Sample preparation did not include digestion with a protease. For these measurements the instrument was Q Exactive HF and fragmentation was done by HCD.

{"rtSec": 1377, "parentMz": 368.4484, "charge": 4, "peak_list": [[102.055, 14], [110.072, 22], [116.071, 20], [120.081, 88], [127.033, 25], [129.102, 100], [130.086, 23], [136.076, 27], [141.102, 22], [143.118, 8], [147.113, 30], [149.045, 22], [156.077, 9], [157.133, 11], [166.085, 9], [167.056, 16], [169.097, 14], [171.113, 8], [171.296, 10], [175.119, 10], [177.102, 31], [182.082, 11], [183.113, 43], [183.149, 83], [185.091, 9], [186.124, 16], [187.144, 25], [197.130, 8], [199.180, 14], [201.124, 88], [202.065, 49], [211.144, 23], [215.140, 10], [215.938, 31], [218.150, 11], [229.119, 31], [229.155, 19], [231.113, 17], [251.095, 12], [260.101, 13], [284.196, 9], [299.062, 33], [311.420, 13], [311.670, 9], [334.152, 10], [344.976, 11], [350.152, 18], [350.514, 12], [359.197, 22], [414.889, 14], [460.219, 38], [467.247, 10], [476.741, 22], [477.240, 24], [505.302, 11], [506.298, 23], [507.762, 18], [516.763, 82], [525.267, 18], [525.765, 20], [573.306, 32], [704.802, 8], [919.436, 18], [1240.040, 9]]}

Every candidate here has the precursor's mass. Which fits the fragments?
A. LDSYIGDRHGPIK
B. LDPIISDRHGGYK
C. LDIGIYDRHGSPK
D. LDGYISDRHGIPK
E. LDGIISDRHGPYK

The answer is B. Ion matches (b and y): 3 for A, 8 for B, 3 for C, 3 for D and 3 for E.

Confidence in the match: secure
Fragment ions: 147.113 = y1+; 359.197 = y6++; 919.436 = y8+; 460.219 = y8++; 516.763 = y9++; 573.306 = y10++; 414.889 = y11+++; 311.420 = y11++++; 229.119 = b2+; 129.102 = y1-H2O+; 130.086 = y1-NH3+; 507.762 = y9-H2O++; 201.124 = a2+; 110.072 = imm. H; 136.076 = imm. Y; 311.670 = y11++++ 13C